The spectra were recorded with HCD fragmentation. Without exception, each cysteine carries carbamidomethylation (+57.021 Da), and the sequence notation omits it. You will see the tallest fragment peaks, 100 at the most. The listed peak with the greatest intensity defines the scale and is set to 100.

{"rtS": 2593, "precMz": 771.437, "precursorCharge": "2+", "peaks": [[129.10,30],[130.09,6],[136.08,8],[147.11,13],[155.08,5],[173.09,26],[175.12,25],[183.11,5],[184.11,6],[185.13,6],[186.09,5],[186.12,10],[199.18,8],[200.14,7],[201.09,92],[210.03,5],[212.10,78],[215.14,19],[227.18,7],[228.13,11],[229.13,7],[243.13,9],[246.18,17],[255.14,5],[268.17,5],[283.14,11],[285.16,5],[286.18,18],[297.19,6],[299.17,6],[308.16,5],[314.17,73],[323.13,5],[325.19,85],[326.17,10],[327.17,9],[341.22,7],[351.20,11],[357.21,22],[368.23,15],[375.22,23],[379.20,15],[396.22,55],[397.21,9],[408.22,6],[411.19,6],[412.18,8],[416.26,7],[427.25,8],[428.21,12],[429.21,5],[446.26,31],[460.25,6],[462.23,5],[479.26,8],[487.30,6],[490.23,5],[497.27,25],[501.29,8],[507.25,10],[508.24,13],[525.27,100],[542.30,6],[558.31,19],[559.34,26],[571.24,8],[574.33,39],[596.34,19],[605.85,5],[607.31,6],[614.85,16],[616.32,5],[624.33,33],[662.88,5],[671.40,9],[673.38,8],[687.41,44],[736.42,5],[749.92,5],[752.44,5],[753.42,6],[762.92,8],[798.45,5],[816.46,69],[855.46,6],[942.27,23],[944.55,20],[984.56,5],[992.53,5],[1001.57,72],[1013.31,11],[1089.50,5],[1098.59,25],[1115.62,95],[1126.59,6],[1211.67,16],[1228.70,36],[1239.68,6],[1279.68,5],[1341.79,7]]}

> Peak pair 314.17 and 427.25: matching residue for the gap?
The peaks are 113.08 apart, matching leucine or isoleucine (L/I) with residue mass 113.08.

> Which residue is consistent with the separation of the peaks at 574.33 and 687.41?
Delta = 113.08; match: leucine or isoleucine (L/I) (residue mass 113.08).

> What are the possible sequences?
1. AEILNGKEISAQIR 99%

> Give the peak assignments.
* 1115.62 = y_10+
* 201.09 = b_2+
* 314.17 = b_3+
* 1001.57 = y_9+
* 816.46 = y_7+
* 687.41 = y_6+
* 574.33 = y_5+
* 1228.70 = y_11+
* 173.09 = a_2+
* 175.12 = y_1+
* 1098.59 = y_10-NH3+
* 944.55 = y_8+
* 215.14 = int EI-CO
* 558.31 = y_10++
* 286.18 = a_3+
* 614.85 = y_11++
* 1211.67 = y_11-NH3+
* 228.13 = int LN
* 186.12 = int GK
* 671.40 = y_12++
* 243.13 = int EI
* 501.29 = y_9++
* 762.92 = precursor-NH3++
* 199.18 = int IL-CO
* 427.25 = b_4+
* 1341.79 = y_12+
* 227.18 = int IL
* 416.26 = y_3+
* 200.14 = int LN-CO
* 341.22 = int ILN
* 855.46 = b_8+
* 487.30 = y_4+
* 662.88 = y_12-NH3++
* 605.85 = y_11-H2O++
* 285.16 = int LNG
* 798.45 = y_7-H2O+
* 429.21 = int NGKE